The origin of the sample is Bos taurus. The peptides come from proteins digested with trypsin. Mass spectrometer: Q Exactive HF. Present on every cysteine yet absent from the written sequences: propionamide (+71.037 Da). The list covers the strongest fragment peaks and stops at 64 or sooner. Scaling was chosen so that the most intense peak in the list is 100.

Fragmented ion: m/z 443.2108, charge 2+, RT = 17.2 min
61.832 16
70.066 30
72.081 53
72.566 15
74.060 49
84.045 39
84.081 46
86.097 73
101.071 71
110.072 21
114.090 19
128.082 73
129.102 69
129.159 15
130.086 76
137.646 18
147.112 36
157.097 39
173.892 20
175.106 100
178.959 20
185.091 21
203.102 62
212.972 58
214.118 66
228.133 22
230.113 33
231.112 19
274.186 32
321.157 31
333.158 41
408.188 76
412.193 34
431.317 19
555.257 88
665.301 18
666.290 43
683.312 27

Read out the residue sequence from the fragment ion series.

For precursor m/z 443.2108 and charge 2+: neutral mass 884.407 Da.

y series (read from the C-terminus; start 19.018, water plus a proton):
y1 147.112: +128.094 = K
y2 321.157: +174.045 = C(+71.04)
y3 408.188: +87.031 = S
y4 555.257: +147.069 = F
y5 683.312: +128.055 = Q
Gap from the last y ion to MH+: 202.10 = tentatively T + T

Sequence with mass gaps: [202.10]QFSCK.

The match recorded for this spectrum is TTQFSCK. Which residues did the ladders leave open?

TT accounts for the 202.10 gap (calc. 202.095).
Calculated mass 884.406 Da; observed 884.407 Da.

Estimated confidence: 0.99
Assigned peaks:
a(1): 74.060
imm. Q-NH3: 84.045
imm. K-NH3: 84.081
imm. Q: 101.071
y(1)-H2O: 129.102
y(1)-NH3: 130.086
y(1): 147.112
a(2): 175.106
b(2)-H2O: 185.091
b(2): 203.102
int TQ: 230.113
y(2): 321.157
y(5)-H2O^2: 333.158
y(3): 408.188
y(4): 555.257
y(5)-H2O: 665.301
y(5)-NH3: 666.290
y(5): 683.312